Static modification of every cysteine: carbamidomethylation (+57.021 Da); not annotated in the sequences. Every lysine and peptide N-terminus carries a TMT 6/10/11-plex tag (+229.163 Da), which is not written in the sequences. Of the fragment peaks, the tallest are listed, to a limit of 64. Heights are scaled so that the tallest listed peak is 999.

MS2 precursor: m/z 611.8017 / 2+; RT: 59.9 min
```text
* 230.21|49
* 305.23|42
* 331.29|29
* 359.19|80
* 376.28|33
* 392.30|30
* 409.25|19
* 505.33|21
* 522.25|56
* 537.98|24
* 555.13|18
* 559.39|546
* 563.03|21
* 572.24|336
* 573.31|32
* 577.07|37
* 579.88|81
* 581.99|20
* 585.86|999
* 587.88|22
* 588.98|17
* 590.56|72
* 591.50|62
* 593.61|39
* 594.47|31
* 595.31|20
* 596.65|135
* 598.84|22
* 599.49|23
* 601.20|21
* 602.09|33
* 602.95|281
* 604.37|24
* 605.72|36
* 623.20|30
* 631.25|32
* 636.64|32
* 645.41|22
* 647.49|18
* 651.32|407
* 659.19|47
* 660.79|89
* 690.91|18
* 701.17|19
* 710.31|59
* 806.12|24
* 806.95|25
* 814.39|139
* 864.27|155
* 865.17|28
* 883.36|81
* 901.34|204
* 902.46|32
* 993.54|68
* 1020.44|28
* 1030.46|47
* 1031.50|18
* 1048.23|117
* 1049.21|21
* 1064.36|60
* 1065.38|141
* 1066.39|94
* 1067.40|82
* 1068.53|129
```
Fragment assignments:
651.32 → b3
572.24 → y4
602.95 → p-H2O^2+
901.34 → b5
864.27 → y6
814.39 → b4
883.36 → b5-H2O
359.19 → b1
522.25 → b2
1030.46 → b6-H2O
305.23 → y2-NH3
902.46 → b5 isotope
573.31 → y4 isotope
623.20 → a3
331.29 → a1
865.17 → y6 isotope
1020.44 → a6
409.25 → y3
1031.50 → b6-H2O isotope
Interpretation: EYEYSFR
Confidence: very strong
PTMs: only the fixed ones | Calculated mass: 1221.5869 Da | Precursor error: +1.6 ppm | Bond coverage: 5 of 6 | Protein: Multivesicular body subunit 12B (Mvb12b, Q6KAU4) | Protein positions: 289-295 | Taxon: Mus musculus

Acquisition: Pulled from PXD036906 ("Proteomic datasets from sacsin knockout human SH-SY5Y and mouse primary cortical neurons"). In terms of species, the sample is from Mus musculus. Cleaved with trypsin. The data were collected using CID fragmentation. MS2 resolution: low (0.5 m/z tolerance).